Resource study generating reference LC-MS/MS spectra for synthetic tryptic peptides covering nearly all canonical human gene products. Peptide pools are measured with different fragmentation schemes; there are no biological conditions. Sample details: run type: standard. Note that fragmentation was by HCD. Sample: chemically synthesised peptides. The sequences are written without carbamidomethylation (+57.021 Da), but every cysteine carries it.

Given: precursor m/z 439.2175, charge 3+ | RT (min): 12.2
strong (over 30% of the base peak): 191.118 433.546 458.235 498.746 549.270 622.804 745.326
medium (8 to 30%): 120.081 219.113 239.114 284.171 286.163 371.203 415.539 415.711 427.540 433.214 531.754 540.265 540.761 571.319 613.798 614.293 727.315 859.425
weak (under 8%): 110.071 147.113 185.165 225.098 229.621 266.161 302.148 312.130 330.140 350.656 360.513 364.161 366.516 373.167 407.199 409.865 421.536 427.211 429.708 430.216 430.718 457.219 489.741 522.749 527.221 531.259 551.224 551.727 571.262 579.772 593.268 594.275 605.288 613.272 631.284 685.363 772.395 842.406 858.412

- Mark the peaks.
  147.113: y1 +K | 284.171: y2 +H | 371.203: y3 +S | 458.235: y4 +S | 229.621: y4^2+ | 571.319: y5 +L | 286.163: y5^2+ | 685.363: y6 +N | 772.395: y7 +S | 859.425: y8 +S | 430.216: y8^2+ | 498.746: y9^2+ +H | 549.270: y10^2+ +T | 366.516: y10^3+ | 622.804: y11^2+ +F | 415.539: y11^3+ | 219.113: b2 +AF | 457.219: b4 +TH | 631.284: b6 +SS | 745.326: b7 +N | 373.167: b7^2+ | 858.412: b8 +L | 429.708: b8^2+ | 266.161: y2-H2O | 842.406: y8-NH3 | 489.741: y9-H2O^2+ | 540.265: y10-H2O^2+ | 540.761: y10-NH3^2+ | 613.798: y11-H2O^2+ | 614.293: y11-NH3^2+ | 302.148: b3-H2O | 613.272: b6-H2O | 727.315: b7-H2O | 364.161: b7-H2O^2+ | 191.118: a2 | 433.214: p-H2O^3+ | 433.546: p-NH3^3+ | 225.098: internal HS | 239.114: internal TH | 312.130: internal HSS | 110.071: imm H | 120.081: imm F

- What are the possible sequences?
  AFTHSSNLSSHK
Estimated confidence: very strong, 99%
Runners-up: none